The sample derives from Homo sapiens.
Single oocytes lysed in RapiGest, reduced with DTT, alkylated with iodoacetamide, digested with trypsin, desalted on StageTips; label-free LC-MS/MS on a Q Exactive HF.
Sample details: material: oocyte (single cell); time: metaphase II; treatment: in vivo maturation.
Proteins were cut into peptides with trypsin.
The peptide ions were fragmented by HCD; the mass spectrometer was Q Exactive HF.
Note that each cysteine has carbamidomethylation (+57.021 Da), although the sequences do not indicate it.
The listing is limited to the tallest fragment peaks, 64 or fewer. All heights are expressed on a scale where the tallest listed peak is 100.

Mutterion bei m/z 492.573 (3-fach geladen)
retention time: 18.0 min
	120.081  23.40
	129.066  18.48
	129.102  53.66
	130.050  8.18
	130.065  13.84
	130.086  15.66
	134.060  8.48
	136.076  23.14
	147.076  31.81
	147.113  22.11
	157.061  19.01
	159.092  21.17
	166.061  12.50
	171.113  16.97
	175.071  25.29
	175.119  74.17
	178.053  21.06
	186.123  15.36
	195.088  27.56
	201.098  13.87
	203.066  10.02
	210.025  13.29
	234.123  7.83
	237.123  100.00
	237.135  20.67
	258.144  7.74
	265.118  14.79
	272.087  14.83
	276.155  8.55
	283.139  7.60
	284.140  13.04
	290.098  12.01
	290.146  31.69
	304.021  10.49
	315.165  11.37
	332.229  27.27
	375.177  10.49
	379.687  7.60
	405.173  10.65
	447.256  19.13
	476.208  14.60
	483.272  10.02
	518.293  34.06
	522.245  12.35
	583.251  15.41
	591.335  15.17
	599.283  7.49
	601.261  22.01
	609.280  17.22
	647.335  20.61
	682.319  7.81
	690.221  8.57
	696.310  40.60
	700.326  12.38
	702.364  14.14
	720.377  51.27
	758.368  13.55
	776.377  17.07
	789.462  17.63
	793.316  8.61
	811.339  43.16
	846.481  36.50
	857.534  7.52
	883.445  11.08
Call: TPWSEVEEADGKK
Match confidence: firm, 99%
Modified residues: none
Share of listed intensity explained: 27%
Protein match: NACHT, LRR and PYD domains-containing protein 7 (NLRP7, Q8WX94)
Taxon: Homo sapiens
Measured neutral mass: 1474.697 Da
Order not shown by the fragments: T1-E5, G11-K12
Peak identities:
  147.113 y1+
  332.229 y3+
  447.256 y4+
  518.293 y5+
  647.335 y6+
  776.377 y7+
  601.261 b5+
  700.326 b6+
  129.102 y1-H2O+
  130.086 y1-NH3+
  315.165 y6-H2O++
  758.368 y7-H2O+
  379.687 y7-H2O++
  583.251 b5-H2O+
  682.319 b6-H2O+
  171.113 a2+
  599.283 internal-PWSEV
  159.092 imm(W)